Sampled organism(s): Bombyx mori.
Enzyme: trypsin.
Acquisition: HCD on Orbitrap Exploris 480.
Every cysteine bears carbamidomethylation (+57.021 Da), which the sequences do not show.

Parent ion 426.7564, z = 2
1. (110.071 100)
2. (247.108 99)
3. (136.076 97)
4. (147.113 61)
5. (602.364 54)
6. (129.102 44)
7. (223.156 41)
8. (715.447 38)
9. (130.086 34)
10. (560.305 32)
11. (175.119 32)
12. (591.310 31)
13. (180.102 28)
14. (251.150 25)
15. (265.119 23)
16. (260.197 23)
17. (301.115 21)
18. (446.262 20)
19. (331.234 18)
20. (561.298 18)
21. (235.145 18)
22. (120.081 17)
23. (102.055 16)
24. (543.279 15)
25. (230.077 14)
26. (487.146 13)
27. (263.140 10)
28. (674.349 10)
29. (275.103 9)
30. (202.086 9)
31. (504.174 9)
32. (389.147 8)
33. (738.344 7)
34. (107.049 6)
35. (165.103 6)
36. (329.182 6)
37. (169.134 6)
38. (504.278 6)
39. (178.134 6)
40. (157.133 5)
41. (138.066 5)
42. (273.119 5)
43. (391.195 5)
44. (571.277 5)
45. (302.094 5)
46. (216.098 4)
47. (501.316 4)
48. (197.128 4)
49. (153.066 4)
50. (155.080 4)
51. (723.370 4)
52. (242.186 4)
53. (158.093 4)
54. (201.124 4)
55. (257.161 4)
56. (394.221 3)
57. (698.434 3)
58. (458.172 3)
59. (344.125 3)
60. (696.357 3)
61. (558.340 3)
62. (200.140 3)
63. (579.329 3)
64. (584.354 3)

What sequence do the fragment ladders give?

Precursor m/z = 426.7564, charge = 2+, neutral mass = 851.498 Da.

Beginning at water plus a proton (19.018), read the y ions from the C-terminus:
y1 175.119: +156.101 = R
y? 501.316: +326.197 = unidentified residues
y? 602.364: +101.048 = T
y? 715.447: +113.083 = L/I
Subtracting the last y ion from MH+: 137.06 = H

The b-ion series, read from the N-terminus, with a start of 1.007 (one proton):
b2 251.150: +250.143 = possibly H + L/I (order not shown)
b? 579.329: +328.179 = unidentified residues
Last b ion to whole peptide (MH+, less water): 255.17 = possibly R + V (order not shown)

From b 579.329, y 501.316 and the neutral mass: 227.13 = possibly A + R, or L/I + N, or Q + V (order not shown)
From b 579.329, y 175.119 and the neutral mass: 99.06 = V

Putting the steps together: HLT<gap 227.13>VR. This is not a full sequence. Read L as L or I.

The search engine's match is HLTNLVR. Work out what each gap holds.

- NL: calculated 227.127, observed 227.13
Peptide mass: 851.498 Da (calculated).

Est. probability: 99%
Peaks accounted for:
110.07 imm(H)
158.09 y1-NH3+
175.12 y1+
223.16 a2+
251.15 b2+
257.16 y2-NH3+
329.18 internal-LTN
501.32 y4+
579.33 b5+
584.35 y5-H2O+
602.36 y5+
715.45 y6+